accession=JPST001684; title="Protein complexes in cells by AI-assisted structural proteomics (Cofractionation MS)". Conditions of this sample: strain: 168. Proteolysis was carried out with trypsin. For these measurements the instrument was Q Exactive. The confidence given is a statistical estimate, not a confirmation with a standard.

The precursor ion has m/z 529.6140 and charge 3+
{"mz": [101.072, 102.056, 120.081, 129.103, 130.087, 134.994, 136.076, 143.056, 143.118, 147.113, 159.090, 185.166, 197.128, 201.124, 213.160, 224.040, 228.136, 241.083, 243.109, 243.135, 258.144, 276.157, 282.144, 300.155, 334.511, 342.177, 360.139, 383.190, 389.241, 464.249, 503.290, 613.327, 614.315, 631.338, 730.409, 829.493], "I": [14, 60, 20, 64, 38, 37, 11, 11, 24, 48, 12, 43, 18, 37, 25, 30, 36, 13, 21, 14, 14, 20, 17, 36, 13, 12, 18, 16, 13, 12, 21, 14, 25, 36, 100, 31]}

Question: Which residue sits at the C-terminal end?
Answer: Lysine [K].

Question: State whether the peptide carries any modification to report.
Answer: Nope.

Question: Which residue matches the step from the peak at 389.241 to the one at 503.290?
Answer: The residue matching the gap of 114.049 is asparagine (N), residue mass 114.043.

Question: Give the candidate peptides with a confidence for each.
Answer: EGVLTEEVVQNIEK
Probability correct: 95%
Close rivals: EGLVTEEVVQNIEK (5%)
These differ by one swap of neighbours.

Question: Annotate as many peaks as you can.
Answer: y1 +K 147.113 | y2 +E 276.157 | y3 +I 389.241 | y4 +N 503.290 | y5 +Q 631.338 | y6 +V 730.409 | y7 +V 829.493 | y1-H2O 129.103 | y1-NH3 130.087 | y4-H2O²⁺ 243.135 | y5-H2O 613.327 | y5-NH3 614.315 | a1 102.056 | a3 258.144 | internal VL-CO 185.166 | internal VL 213.160 | internal VQ 228.136 | internal QN 243.109 | internal VQN 342.177 | internal TEE 360.139 | imm. Q 101.072

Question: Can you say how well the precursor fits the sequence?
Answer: Since the calculated m/z is 529.6139, the error works out to +0.2 ppm.

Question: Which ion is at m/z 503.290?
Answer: Assignment for m/z 503.290: y4, i.e. the last 4 residues (NIEK), charge 1+.

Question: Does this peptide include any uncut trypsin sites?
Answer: Missed cleavages: none.